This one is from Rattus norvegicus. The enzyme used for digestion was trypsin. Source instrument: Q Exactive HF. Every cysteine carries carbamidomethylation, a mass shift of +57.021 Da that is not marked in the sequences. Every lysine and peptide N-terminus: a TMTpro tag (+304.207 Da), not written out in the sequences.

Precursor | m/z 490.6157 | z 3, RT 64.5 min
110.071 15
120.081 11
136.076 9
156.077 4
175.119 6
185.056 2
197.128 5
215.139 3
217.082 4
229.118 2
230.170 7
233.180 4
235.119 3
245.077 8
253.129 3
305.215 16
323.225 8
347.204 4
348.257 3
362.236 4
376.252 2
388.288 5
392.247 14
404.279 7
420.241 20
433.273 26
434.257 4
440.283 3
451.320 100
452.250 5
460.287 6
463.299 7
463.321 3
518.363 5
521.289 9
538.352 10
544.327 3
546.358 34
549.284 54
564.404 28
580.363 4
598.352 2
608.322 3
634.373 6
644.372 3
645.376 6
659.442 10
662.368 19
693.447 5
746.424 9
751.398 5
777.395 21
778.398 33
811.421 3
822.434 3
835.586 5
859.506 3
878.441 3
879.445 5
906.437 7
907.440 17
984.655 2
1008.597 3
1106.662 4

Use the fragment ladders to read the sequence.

The precursor's neutral mass is 1468.825 Da, given m/z 490.6157 and charge 3+.

Start at 19.018 (water plus a proton) and follow the y series from the C-terminus:
y1 451.320: +432.302 = K(+304.21)
y2 564.404: +113.084 = L/I
y3 693.447: +129.043 = E
Spacing between the final y ion and MH+: 776.39 = residues not identified by this step

b ions read from the N-terminal end; the starting point is a proton (1.007):
b1 420.241: +419.234 = D with the terminal +304.21
b2 549.284: +129.043 = E
b3 662.368: +113.084 = L/I
b4 777.395: +115.027 = D
b5 906.437: +129.042 = E
End of the b ladder to MH+ - H2O: 545.38 = maybe K(+304.21) + L/I; order not shown

It matches DELDELK, which is 1468.827 Da by calculation. The masses do not tell L from I, so that choice is not read from the ladders.

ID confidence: confident
Ion assignments: {"int. DE-CO": 217.082, "int. LD": 229.118, "int. DE": 245.077, "intact tag": 305.215, "a1": 392.247, "b1": 420.241, "y1": 451.320, "a2": 521.289, "b2": 549.284, "y2": 564.404, "a3": 634.373, "b3": 662.368, "y3": 693.447, "b4": 777.395, "a5": 878.441, "b5": 906.437}
Looks chimeric with: GAILTTM[Oxidation]LATR (3+, m/z 489.96): y1 175.119, y3 347.204, b2 433.273, y4 460.287, b3 546.358, b4 659.442